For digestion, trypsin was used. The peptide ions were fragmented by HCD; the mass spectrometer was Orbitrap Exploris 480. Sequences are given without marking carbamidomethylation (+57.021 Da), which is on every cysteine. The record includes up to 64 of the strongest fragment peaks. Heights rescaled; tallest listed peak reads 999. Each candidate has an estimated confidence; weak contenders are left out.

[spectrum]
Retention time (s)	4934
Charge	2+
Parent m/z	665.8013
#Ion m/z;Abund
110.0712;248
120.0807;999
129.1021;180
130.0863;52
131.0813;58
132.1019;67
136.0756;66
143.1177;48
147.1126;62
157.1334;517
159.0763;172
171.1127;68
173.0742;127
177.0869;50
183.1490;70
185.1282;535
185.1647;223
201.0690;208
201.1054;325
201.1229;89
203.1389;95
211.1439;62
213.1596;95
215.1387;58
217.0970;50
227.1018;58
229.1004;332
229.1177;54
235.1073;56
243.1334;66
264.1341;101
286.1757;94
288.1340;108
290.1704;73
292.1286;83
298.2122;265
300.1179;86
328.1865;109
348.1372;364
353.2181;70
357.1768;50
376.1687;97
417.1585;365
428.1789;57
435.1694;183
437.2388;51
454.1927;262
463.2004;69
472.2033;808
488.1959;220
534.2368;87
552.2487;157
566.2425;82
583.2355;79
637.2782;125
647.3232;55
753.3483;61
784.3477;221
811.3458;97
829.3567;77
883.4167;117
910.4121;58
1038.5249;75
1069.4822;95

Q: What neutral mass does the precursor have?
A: 1329.588 Da, where the mass equals 2 times (m/z − 1.00728).

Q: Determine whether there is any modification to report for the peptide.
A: No reportable modification.

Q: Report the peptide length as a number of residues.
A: 12 amino acid residues.

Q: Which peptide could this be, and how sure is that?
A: GGFGEVFACQMK
Confidence in the match: near certain

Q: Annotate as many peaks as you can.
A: [(147.1126, "y1 +K"), (566.2425, "y4 +CQM"), (637.2782, "y5 +A"), (784.3477, "y6 +F"), (883.4167, "y7 +V"), (1069.4822, "y9 +GE"), (129.1021, "y1-H2O"), (130.0863, "y1-NH3"), (120.0807, "immonium F")]